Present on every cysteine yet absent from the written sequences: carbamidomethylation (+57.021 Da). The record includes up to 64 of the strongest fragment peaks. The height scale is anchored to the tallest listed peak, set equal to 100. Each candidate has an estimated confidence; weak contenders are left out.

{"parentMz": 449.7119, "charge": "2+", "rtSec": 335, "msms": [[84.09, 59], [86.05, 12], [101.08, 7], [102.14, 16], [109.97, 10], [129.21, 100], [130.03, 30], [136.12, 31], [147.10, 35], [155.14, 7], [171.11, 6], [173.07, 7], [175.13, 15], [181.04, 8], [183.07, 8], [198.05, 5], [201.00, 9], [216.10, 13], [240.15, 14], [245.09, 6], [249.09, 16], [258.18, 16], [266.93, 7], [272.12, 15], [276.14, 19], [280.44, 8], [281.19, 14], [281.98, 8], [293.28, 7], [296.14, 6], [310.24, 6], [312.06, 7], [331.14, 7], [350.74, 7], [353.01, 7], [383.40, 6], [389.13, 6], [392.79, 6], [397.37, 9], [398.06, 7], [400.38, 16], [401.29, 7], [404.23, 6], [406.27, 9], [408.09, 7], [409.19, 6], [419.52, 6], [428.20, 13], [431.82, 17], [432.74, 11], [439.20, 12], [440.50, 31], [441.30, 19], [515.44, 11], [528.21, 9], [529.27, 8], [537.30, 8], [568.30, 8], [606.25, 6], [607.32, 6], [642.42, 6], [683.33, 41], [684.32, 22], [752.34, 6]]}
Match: SKDEYEK
Confidence: 99%
Monoisotopic mass: 897.4080 Da
Mass error: +1.4 ppm
Matched intensity: 42%
Bonds covered: 6 of 6
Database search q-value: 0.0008
Source protein: Serine/arginine-rich splicing factor 6 (SRSF6, Q13247)
Protein positions: 265-271
Observed mass: 897.409 Da
Residues the ladder does not order: none
Fragment annotation: [(147.10, "y1 +K"), (276.14, "y2 +E"), (439.20, "y3 +Y"), (568.30, "y4 +E"), (683.33, "y5 +D"), (406.27, "y6++ +K"), (216.10, "b2 +SK"), (331.14, "b3 +D"), (752.34, "b6 +EYE"), (129.21, "y1-H2O"), (258.18, "y2-H2O"), (198.05, "b2-H2O"), (606.25, "b5-NH3"), (440.50, "prec-H2O++"), (136.12, "Y immonium"), (684.32, "y5 iso1")]

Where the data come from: Organism of origin: Homo sapiens. The protease used was trypsin. Acquisition: HCD on Orbitrap Eclipse. Expect fragment mass errors of up to 0.5 m/z.